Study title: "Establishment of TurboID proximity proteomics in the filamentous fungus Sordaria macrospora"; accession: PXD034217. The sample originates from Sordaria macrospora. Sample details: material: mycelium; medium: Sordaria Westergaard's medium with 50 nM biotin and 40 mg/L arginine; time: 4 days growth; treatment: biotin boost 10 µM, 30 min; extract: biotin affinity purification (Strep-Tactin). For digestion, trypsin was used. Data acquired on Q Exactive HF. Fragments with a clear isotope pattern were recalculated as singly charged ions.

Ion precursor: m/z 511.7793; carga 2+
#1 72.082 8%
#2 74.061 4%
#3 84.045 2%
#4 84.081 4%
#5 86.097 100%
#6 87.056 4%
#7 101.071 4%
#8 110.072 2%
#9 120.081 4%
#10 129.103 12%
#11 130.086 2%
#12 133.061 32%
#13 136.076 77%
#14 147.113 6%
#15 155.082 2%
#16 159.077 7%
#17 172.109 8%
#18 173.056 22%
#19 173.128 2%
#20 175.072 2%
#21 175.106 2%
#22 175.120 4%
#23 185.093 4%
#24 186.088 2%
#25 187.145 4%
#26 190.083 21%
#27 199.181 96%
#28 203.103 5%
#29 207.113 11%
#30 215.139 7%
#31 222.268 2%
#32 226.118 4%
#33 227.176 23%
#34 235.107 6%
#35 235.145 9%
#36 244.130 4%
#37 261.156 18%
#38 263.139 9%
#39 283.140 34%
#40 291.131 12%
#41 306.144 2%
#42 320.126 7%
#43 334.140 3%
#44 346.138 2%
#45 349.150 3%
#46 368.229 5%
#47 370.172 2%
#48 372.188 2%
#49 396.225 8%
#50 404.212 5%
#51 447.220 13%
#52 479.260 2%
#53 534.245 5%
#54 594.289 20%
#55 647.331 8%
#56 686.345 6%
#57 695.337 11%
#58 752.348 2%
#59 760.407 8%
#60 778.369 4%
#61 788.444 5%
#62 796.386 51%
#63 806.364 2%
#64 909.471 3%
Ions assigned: 147.113 [y_1 +K] | 261.156 [y_2 +N] | 447.220 [y_4 +GE] | 594.289 [y_5 +F] | 695.337 [y_6 +T] | 796.386 [y_7 +T] | 909.471 [y_8 +I] | 227.176 [b_2 +LI] | 129.103 [y_1-H2O] | 130.086 [y_1-NH3] | 244.130 [y_2-NH3] | 372.188 [y_3-H2O] | 778.369 [y_7-H2O] | 199.181 [a_2] | 185.093 [int(TT-H2O)] | 187.145 [int(IT-CO)] | 203.103 [int(TT)] | 215.139 [int(IT)] | 306.144 [int(TFG)] | 334.140 [int(FGE)] | 74.061 [immonium T] | 84.045 [immonium E-H2O] | 84.081 [immonium K-NH3] | 86.097 [immonium L/I] | 87.056 [immonium N] | 120.081 [immonium F]
Shortlist:
#1 LITTFGENK | 99%
Modifications: none
Elemental formula: C46H75N11O15
Theoretical neutral mass: 1021.5444 Da
Mass error: -0.4 ppm
Explained intensity: 54%
Bonds covered: 7 of 8
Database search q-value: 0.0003
Protein: Gem-associated protein 5 TPR domain-containing protein (SMACR_02471, A0A8S8ZVF9)
Location: 760-768
Protein's organism: Sordaria macrospora
Neutral mass: 1021.544 Da